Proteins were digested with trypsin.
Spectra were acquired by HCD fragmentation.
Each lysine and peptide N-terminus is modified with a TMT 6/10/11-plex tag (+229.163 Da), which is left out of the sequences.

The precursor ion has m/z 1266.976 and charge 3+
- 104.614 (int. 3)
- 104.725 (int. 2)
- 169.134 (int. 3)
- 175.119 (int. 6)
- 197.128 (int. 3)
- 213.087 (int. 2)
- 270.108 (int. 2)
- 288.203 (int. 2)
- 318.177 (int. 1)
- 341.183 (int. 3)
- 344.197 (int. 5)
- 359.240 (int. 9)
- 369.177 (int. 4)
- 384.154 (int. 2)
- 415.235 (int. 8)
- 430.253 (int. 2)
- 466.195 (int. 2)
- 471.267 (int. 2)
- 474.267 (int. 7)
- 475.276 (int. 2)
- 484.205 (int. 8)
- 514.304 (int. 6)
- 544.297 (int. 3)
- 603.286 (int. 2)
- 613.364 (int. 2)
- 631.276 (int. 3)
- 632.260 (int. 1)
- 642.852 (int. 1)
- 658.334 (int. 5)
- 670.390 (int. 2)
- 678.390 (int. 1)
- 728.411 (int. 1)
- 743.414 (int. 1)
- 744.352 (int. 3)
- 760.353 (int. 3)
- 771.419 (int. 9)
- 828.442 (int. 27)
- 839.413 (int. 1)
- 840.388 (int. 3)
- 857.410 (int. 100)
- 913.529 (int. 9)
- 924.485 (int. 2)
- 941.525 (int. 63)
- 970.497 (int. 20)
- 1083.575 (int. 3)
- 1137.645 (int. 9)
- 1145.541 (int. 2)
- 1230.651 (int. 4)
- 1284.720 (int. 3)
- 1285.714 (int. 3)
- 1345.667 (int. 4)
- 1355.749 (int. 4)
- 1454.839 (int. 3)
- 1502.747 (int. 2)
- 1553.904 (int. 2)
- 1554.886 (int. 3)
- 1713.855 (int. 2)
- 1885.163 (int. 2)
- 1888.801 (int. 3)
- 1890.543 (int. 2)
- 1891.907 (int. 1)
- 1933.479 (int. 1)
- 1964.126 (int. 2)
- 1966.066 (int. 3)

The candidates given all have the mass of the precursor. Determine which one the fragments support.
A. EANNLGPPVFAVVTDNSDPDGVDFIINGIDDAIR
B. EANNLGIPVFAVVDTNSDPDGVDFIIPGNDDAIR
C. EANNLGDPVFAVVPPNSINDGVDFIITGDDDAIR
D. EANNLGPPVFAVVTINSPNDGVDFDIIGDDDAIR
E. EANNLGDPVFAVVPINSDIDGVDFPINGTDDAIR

Chosen: B (EANNLGIPVFAVVDTNSDPDGVDFIIPGNDDAIR).

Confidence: confident
Marked peaks: [(169.134, "int(PV-CO)"), (175.119, "y1"), (197.128, "int(PV)"), (213.087, "int(DP)"), (270.108, "int(PDG)"), (288.203, "y2"), (344.197, "int(PVF)"), (359.240, "y3"), (369.177, "int(PDGV)"), (384.154, "int(PGND)"), (415.235, "int(PVFA)"), (430.253, "b2"), (474.267, "y4"), (484.205, "int(PDGVD)"), (514.304, "int(PVFAV)"), (544.297, "b3"), (631.276, "int(PDGVDF)"), (658.334, "b4"), (760.353, "y7"), (771.419, "b5"), (828.442, "b6"), (839.413, "y8-H2O"), (840.388, "y8-NH3"), (857.410, "y8"), (913.529, "a7"), (924.485, "b7-NH3"), (941.525, "b7"), (970.497, "y9"), (1083.575, "y10"), (1137.645, "b9"), (1230.651, "y11"), (1284.720, "b10"), (1285.714, "b10 13C"), (1345.667, "y12"), (1355.749, "b11"), (1454.839, "b12"), (1553.904, "b13"), (1713.855, "y16")]